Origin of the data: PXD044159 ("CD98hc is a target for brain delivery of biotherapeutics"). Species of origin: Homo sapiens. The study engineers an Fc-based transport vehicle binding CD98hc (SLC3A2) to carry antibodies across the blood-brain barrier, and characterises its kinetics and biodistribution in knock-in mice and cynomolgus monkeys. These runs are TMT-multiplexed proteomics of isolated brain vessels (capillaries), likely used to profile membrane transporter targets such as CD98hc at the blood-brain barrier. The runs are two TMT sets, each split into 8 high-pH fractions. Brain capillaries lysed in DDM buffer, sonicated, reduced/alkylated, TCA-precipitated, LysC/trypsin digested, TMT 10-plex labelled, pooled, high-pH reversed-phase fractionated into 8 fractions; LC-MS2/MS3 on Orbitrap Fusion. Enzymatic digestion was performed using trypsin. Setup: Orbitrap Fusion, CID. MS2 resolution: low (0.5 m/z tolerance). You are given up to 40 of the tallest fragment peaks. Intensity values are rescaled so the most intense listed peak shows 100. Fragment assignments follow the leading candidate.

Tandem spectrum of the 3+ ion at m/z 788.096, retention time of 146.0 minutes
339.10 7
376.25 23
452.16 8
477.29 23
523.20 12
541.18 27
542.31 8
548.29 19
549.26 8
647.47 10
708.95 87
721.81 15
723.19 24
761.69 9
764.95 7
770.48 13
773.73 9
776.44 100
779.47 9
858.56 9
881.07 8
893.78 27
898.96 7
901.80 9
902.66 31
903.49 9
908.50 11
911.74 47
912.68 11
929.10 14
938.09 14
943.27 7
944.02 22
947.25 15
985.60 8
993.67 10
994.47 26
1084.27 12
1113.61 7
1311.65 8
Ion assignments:
339.10: b3-H2O
376.25: y1
452.16: b4-H2O
477.29: y2
523.20: b5-H2O
541.18: b5
542.31: b5 13C
548.29: y3
549.26: y3 13C
647.47: y4 or b13-H2O^2
858.56: b17^2
898.96: b18-H2O^2
902.66: y16-H2O^2
911.74: y16^2
938.09: y17-H2O^2
943.27: b19^2
947.25: y17^2
994.47: b20^2 or y18-H2O^2
1113.61: b11
1311.65: b13
Match: EINLAPDSSSVVVSGLM(+15.99)VATK(+229.16) (probable, 90%)
Modifications: oxidation on M17 and a TMT 6/10/11-plex tag on K21
Formula: C99[13C]4H177N24[15N]O35S
Theoretical neutral mass: 2361.2664 Da
Share of listed intensity explained: 43%